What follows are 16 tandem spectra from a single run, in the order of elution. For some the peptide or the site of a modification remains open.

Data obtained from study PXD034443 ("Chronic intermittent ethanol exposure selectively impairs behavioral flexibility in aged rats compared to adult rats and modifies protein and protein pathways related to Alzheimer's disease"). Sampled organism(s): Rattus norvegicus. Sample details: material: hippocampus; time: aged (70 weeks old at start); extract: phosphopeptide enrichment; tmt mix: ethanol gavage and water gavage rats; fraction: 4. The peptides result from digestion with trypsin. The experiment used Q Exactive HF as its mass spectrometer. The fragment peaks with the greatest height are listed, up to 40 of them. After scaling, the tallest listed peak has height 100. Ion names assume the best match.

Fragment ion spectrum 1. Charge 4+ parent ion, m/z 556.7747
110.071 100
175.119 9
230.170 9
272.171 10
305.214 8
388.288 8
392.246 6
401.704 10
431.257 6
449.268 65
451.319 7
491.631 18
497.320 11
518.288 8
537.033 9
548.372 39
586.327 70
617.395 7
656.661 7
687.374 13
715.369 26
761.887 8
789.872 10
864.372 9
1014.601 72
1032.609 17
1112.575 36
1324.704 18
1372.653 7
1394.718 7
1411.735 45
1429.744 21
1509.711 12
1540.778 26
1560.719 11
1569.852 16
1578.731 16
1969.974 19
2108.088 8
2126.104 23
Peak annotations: 110.071 imm H, 586.327 b3, 449.268 b2, 1411.735 y10-H3PO4, 548.372 y2, 1540.778 y11-H3PO4, 715.369 b4, 1324.704 y9-H3PO4, 1578.731 b12-H3PO4, 687.374 a4, 1509.711 b11, 789.872 b12-H3PO4^2+, 401.704 b5^2+, 305.214 intact tag, 451.319 y1, 1372.653 b10, 617.395 y3-H3PO4, 392.246 b1, 431.257 b2-H2O
Candidate sequences:
* (+304.21)-SGHESGQNN(+0.98)RHS(+79.97)PK(+304.21) - about even
* (+304.21)-SGHESGQN(+0.98)NRHS(+79.97)PK(+304.21) - less likely
* (+304.21)-SGHESGQ(+0.98)NNRHS(+79.97)PK(+304.21) - less likely
Source protein: Neurabin-1 (Ppp1r9a, O35867)
Position in protein: 149-162
Observed mass: 2223.070 Da

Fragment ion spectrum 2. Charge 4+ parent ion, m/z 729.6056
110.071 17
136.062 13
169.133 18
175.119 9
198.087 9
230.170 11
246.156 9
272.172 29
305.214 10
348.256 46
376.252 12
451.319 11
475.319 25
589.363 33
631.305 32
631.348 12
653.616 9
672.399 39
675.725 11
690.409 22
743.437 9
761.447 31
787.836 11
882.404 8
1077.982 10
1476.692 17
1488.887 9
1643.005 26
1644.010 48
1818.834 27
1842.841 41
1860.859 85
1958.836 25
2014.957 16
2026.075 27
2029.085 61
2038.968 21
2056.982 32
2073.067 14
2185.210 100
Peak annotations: 1860.859 y16-H3PO4, 348.256 a1, 672.399 b4-H2O, 589.363 b3, 2056.982 y18-H3PO4, 761.447 b5, 272.172 y2, 1958.836 y16, 475.319 b2, 690.409 b4, 110.071 imm H, 1476.692 y12-H3PO4, 376.252 b1, 787.836 y12^2+, 305.214 intact tag, 1077.982 y18^2+, 653.616 y16^3+, 743.437 b5-H2O, 175.119 y1, 882.404 y15-H3PO4^2+
Candidate sequences:
* (+304.21)-AVNTAPVPGQ(+0.98)TPHDESDRRT(+79.97)EPR - highly likely
Elemental formula: C112[13C]7H193N36[15N]2O45P
Bonds covered: 9 of 22
Source protein: Synaptotagmin-7 (Syt7, Q62747)
Position in protein: 79-101
Observed mass: 2914.393 Da
Order not fixed by the main ion series: P6-V7, P8-T11, P12-E21

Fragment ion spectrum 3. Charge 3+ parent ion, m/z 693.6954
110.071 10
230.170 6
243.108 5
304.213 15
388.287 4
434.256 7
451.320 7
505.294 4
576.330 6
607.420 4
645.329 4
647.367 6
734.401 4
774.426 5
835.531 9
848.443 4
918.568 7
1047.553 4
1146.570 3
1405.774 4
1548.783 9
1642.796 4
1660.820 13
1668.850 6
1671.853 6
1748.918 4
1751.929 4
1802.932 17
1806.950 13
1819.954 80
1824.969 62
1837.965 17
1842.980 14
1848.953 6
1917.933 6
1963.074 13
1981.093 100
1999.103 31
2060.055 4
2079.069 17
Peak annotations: 2079.069 precursor, 304.213 y2^2+, 835.531 y4, 434.256 b1, 918.568 y5-H3PO4, 451.320 y1, 576.330 b3, 647.367 b4, 774.426 y12-H3PO4^2+, 505.294 b2, 1405.774 y10-H3PO4, 607.420 y2, 848.443 b6, 734.401 b5, 1146.570 b9-H3PO4
Candidate sequences:
* (+304.21)-EAAASNTNT(+79.97)LN(+0.98)RK(+304.21) - highly likely
Elemental formula: C71[13C]14H146N21[15N]4O32P
Bonds covered: 9 of 12
Source protein: Voltage-dependent calcium channel gamma-8 subunit (Cacng8, Q8VHW5)
Position in protein: 405-417
Observed mass: 2078.064 Da
Order not fixed by the main ion series: T7-T9, L10-N11

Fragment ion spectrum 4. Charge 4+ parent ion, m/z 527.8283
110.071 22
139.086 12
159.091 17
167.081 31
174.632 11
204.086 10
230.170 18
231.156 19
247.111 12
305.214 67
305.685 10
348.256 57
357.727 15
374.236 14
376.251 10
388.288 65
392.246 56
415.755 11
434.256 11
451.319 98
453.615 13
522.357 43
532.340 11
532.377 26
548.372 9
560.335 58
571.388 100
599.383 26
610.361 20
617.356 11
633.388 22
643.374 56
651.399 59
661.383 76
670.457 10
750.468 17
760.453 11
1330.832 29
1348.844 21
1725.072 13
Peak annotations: none made
Candidate sequences: unknown
Observed mass: 2107.284 Da

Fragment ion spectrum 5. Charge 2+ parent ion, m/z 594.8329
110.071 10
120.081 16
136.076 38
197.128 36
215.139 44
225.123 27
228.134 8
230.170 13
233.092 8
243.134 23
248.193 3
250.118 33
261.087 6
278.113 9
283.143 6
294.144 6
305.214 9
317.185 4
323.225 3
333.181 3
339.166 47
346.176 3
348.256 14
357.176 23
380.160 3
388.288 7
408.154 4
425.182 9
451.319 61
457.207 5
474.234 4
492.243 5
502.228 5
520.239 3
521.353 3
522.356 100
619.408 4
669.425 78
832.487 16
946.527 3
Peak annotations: 522.356 y2, 669.425 y3, 451.319 y1, 339.166 b3-H2O, 215.139 a2, 136.076 imm Y, 250.118 internal-NY-CO, 225.123 b2-H2O, 243.134 b2, 357.176 b3, 832.487 y4, 120.081 imm F, 278.113 internal-NY, 305.214 intact tag, 425.182 internal-NYF, 228.134 internal-LN, 502.228 b4-H2O, 492.243 a4, 946.527 y5, 520.239 b4
Candidate sequences:
* ELNYFAK(+304.21) - almost certain
Elemental formula: C50[13C]7H86N10[15N]2O15
Bonds covered: 5 of 6
Source protein: Phosphoglycerate kinase 1 (Pgk1, P16617)
Position in protein: 193-199
Observed mass: 1187.651 Da
Order not fixed by the main ion series: E1-L2

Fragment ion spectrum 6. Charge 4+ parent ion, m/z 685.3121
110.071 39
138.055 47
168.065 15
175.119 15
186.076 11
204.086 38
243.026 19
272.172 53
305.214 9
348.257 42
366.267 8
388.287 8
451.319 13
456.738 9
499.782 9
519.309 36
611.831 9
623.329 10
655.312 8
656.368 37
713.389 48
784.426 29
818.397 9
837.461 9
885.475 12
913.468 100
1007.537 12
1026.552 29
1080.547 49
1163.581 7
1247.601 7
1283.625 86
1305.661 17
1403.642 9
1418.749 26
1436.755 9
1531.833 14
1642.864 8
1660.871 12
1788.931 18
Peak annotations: 913.468 b6, 272.172 y2, 713.389 b4, 110.071 imm H, 656.368 b3, 519.309 b2, 1026.552 b7, 784.426 b5, 175.119 y1, 885.475 a6, 305.214 intact tag
Candidate sequences:
* (+304.21)-VDHGAEIITQS(+79.97)PSRS(+79.97)SVAS(+79.97)PR - less likely
* (+304.21)-VDHGAEIITQS(+79.97)PSRSS(+79.97)VAS(+79.97)PR - less likely
* (+304.21)-VDHGAEIITQS(+79.97)PS(+79.97)RSSVAS(+79.97)PR - less likely
* (+304.21)-VDHGAEIIT(+79.97)QS(+79.97)PSRSSVAS(+79.97)PR - less likely
These differ only in where the modification sits.
Observed mass: 2737.219 Da

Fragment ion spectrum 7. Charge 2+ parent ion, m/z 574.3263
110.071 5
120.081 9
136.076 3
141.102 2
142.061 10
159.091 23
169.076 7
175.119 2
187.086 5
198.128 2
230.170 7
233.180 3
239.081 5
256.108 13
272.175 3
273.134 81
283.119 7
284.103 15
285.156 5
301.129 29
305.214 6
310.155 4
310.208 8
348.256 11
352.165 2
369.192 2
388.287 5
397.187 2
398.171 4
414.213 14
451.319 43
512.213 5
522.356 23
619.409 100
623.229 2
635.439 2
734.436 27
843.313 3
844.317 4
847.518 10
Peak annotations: 619.409 y3, 273.134 a2, 451.319 y1, 301.129 b2, 734.436 y4, 159.091 imm W, 522.356 y2, 284.103 b2-NH3, 414.213 b3, 847.518 y5, 283.119 b2-H2O, 305.214 intact tag, 512.213 b4-NH3, 397.187 b3-NH3
Candidate sequences:
* NWLDPAK(+304.21) - almost certain
Elemental formula: C47[13C]7H83N11[15N]2O14
Bonds covered: 5 of 6
Observed mass: 1146.638 Da
Order not fixed by the main ion series: N1-W2

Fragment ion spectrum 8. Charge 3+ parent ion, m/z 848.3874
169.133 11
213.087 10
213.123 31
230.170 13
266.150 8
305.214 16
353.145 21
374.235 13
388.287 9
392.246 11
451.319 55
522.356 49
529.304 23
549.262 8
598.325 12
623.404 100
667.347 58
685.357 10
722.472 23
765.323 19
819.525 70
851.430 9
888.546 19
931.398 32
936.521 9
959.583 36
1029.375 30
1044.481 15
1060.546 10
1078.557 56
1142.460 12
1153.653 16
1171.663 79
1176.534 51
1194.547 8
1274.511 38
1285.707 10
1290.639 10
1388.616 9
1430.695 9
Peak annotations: 623.404 y3, 1171.663 y9-H3PO4, 819.525 y5, 451.319 y1, 1176.534 b8-H3PO4, 522.356 y2, 1274.511 b8, 959.583 y7-H3PO4, 1029.375 b6-H2O, 722.472 y4, 529.304 b2, 765.323 b4-H3PO4, 888.546 y6-H3PO4, 305.214 intact tag, 1142.460 b7-H2O, 598.325 b3-H3PO4, 392.246 b1, 1285.707 y10-H3PO4, 213.087 internal-PD, 1388.616 b10-H3PO4
Candidate sequences:
* (+304.21)-SHS(+79.97)S(+79.97)PSLNPDAS(+79.97)PVTAK(+304.21) - highly likely
* (+304.21)-SHSS(+79.97)PS(+79.97)LNPDAS(+79.97)PVTAK(+304.21) - less likely
* (+304.21)-SHS(+79.97)SPS(+79.97)LNPDAS(+79.97)PVTAK(+304.21) - less likely
These differ only in where the modification sits.
Elemental formula: C87[13C]14H168N23[15N]4O42P3
Bonds covered: 8 of 16
Source protein: Pleckstrin and Sec7 domain containing 3 (Psd3, A0A8I5Y8H6)
Position in protein: 1257-1273
Observed mass: 2542.140 Da
Order not fixed by the main ion series: S3-N8, P9-S12

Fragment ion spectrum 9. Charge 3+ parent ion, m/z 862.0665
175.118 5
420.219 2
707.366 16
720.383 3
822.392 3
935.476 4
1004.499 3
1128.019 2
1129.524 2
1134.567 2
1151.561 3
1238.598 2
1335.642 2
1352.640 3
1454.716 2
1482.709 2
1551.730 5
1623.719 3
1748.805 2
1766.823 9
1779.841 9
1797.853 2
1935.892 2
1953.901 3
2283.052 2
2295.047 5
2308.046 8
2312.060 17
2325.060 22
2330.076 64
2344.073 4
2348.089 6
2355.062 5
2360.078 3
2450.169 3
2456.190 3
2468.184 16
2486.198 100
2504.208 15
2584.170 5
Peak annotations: 707.366 y7, 1779.841 b14-H3PO4, 1766.823 y16-H3PO4, 1551.730 b12-H3PO4, 175.118 y1, 2584.170 precursor, 935.476 y9, 720.383 b5, 1953.901 b16-H3PO4, 1151.561 y11-H3PO4, 1352.640 y13-H3PO4, 822.392 y8, 1004.499 y10-H3PO4, 1134.567 b8, 1238.598 y12-H3PO4, 420.219 y4, 1482.709 b11, 1454.716 a11, 1335.642 b10
Candidate sequences:
* (+304.21)-GVSGDREENSFS(+79.97)LN(+0.98)SSISSAR - highly likely
Elemental formula: C96[13C]7H168N29[15N]2O44P
Bonds covered: 9 of 20
Source protein: Microtubule-associated protein 2 (Map2, P15146)
Position in protein: 1560-1580
Observed mass: 2583.178 Da
Order not fixed by the main ion series: G1-D5, R6-E8, N9-S10, S15-I17, S18-A20

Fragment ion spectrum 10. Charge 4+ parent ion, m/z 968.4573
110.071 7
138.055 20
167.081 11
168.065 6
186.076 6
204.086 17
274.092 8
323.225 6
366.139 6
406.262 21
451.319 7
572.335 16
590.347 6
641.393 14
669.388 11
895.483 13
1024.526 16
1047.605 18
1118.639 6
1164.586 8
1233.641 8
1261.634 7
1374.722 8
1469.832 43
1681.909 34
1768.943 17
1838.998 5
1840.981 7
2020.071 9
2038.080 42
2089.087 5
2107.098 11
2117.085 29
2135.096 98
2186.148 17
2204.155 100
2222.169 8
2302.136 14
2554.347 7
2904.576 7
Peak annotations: 1469.832 y14, 406.262 b1, 1047.605 y10, 572.335 b3-H3PO4, 1024.526 b7-H3PO4, 895.483 b6-H3PO4, 669.388 b4-H3PO4, 2020.071 y20-NH3, 110.071 imm H, 1118.639 y11, 1838.998 y18
Candidate sequences:
* (+304.21)-TPS(+79.97)PPEEAS(+79.97)PLPS(+79.97)PTASPNHTLAPASPAPVRPR - more likely than not
* (+304.21)-TPS(+79.97)PPEEAS(+79.97)PLPSPTAS(+79.97)PNHTLAPASPAPVRPR - less likely
These differ only in where the modification sits.
Observed mass: 3869.800 Da

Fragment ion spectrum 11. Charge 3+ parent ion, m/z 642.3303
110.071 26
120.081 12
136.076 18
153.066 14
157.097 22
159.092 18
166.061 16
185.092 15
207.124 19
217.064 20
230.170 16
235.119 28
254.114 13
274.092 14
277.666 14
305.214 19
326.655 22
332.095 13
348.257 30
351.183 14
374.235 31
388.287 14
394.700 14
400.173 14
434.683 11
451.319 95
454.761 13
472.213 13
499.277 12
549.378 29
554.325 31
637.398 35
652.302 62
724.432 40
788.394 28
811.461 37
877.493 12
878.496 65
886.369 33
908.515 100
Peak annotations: 908.515 y5, 451.319 y1, 652.302 b3-H2O, 724.432 y3, 811.461 y4, 637.398 y2, 886.369 b5-H2O, 157.097 internal-PS-CO, 305.214 intact tag, 159.092 imm W, 185.092 internal-PS, 454.761 y5^2+, 472.213 b1
Candidate sequences:
* (+304.21)-S(+79.97)PTM(+15.99)SLPSSWK(+304.21) - almost certain
Elemental formula: C70[13C]14H136N15[15N]4O27PS
Bonds covered: 6 of 10
Source protein: Synaptopodin (Synpo, Q9Z327)
Position in protein: 742-752
Observed mass: 1923.969 Da
Order not fixed by the main ion series: P2-L6

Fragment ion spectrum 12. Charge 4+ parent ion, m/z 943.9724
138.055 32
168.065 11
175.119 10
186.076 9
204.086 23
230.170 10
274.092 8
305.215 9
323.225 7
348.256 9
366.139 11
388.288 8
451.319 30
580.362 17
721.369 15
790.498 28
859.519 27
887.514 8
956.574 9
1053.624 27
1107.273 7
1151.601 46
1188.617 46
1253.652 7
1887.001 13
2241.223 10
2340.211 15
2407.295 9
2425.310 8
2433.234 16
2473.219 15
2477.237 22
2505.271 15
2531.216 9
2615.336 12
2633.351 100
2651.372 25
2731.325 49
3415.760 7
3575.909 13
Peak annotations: 1151.601 y7, 1188.617 b8-H3PO4, 451.319 y1, 790.498 y4, 1053.624 y7-H3PO4, 859.519 y5-H3PO4, 580.362 y2, 721.369 b4, 2340.211 b16-H3PO4, 1887.001 b11, 305.215 intact tag, 956.574 y6-H3PO4
Candidate sequences:
* (+304.21)-DVSDERLS(+79.97)PAK(+304.21)SPSLS(+79.97)PSPPS(+79.97)PIEK(+304.21) - less likely
* (+304.21)-DVSDERLS(+79.97)PAK(+304.21)S(+79.97)PSLSPSPPS(+79.97)PIEK(+304.21) - less likely
* (+304.21)-DVSDERLS(+79.97)PAK(+304.21)SPSLSPS(+79.97)PPS(+79.97)PIEK(+304.21) - less likely
* (+304.21)-DVSDERLSPAK(+304.21)S(+79.97)PSLS(+79.97)PSPPS(+79.97)PIEK(+304.21) - less likely
These differ only in where the modification sits.
Observed mass: 3771.860 Da

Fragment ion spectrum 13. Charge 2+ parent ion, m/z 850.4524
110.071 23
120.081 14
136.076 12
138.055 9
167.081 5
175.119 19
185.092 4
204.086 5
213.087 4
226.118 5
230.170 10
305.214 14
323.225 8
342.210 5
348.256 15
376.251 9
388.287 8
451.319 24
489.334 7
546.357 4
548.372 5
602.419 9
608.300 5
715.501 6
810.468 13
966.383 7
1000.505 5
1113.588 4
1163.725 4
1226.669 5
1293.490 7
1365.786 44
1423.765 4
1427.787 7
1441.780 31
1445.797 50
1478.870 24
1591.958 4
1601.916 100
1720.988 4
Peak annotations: 175.119 y1, 348.256 a1, 305.214 intact tag, 376.251 b1, 602.419 b3, 489.334 b2, 715.501 b4, 1226.669 y11-H3PO4, 1000.505 y9-H3PO4, 1113.588 y10-H3PO4
Candidate sequences:
* (+304.21)-ALLLQGT(+79.97)ESLN(+0.98)R - about even
* (+304.21)-ALLLQ(+0.98)GT(+79.97)ESLNR - less likely
Observed mass: 1698.890 Da

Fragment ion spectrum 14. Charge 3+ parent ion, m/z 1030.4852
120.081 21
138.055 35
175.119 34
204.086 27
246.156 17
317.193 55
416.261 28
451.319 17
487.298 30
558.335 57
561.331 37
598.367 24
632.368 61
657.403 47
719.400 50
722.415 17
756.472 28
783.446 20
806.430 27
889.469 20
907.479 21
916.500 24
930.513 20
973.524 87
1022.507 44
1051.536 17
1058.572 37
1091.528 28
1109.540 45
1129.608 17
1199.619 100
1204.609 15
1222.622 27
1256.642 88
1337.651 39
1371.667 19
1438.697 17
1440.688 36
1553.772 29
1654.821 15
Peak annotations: 1199.619 y12, 1256.642 y13, 973.524 y10, 632.368 b5, 558.335 y6, 317.193 y3, 719.400 b6, 657.403 y7, 1109.540 b10, 1022.507 b9, 1337.651 b12, 561.331 b4, 1440.688 y15-H3PO4, 175.119 y1, 487.298 y5, 1553.772 y16-H3PO4, 1091.528 b10-H2O, 756.472 y8, 416.261 y4, 1222.622 b11, 806.430 b7, 916.500 y9, 907.479 b8, 889.469 b8-H2O, 1371.667 y14, 246.156 y2, 1438.697 b13, 1204.609 b11-H2O, 1654.821 y17-H3PO4
Candidate sequences:
* (+304.21)-GAGAASSTDSLDTLS(+79.97)N(+0.98)GPEGC(+57.02)VVAAVAAR - highly likely
Elemental formula: C117[13C]7H207N34[15N]2O51PS
Bonds covered: 23 of 28
Source protein: Neurofilament heavy chain (Nefh, F1LRZ7)
Position in protein: 67-95
Observed mass: 3088.434 Da
Order not fixed by the main ion series: G1-A4, L14-S15, P18-E19

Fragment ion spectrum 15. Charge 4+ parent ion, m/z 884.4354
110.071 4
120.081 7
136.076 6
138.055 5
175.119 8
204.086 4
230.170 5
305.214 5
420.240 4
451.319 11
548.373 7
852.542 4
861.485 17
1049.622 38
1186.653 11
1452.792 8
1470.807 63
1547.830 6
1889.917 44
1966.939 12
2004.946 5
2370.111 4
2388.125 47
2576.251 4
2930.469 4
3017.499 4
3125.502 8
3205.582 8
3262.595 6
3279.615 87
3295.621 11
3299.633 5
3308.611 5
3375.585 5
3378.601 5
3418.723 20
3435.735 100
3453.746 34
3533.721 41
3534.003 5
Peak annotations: 1470.807 y12, 1889.917 y16, 1049.622 b4-H2O, 861.485 y7, 1966.939 b13-H3PO4, 1186.653 y10, 1452.792 y12-H2O, 175.119 y1, 1547.830 b9-H3PO4, 305.214 intact tag, 2004.946 y17, 2576.251 b18-H3PO4, 3017.499 y24-H3PO4, 2370.111 y21-H3PO4, 852.542 b2, 420.240 b1
Candidate sequences:
* (+304.21)-DK(+304.21)QSPS(+79.97)QAN(+0.98)GC(+57.02)SDQRPIDILEMLSR - highly likely
Elemental formula: C131[13C]14H243N38[15N]4O53PS2
Bonds covered: 8 of 24
Observed mass: 3533.712 Da
Order not fixed by the main ion series: Q3-A8, G10-D13, Q14-R15, P16-D18, I19-S24

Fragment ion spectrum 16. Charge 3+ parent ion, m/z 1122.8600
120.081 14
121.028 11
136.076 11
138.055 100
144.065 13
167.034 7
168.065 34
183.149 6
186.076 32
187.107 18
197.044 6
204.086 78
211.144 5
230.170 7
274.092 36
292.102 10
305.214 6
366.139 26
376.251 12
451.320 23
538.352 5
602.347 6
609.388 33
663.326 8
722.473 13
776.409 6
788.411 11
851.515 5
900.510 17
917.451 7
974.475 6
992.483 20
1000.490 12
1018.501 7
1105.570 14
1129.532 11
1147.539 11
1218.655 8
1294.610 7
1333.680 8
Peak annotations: 609.388 y3, 451.320 y1, 992.483 b6, 1105.570 b7, 722.473 y4, 1218.655 b8, 663.326 b3, 1333.680 b9, 305.214 intact tag, 974.475 b6-H2O, 776.409 b4, 851.515 y5
Candidate sequences:
* (+304.21)-NEDLSELLN(+0.98)GMDEELDS(+79.97)PEELGTK(+304.21) - highly likely
Elemental formula: C126[13C]14H227N28[15N]4O58PS
Bonds covered: 10 of 23
Observed mass: 3365.558 Da
Order not fixed by the main ion series: N1-D3, S5-E6, G10-E19, G22-T23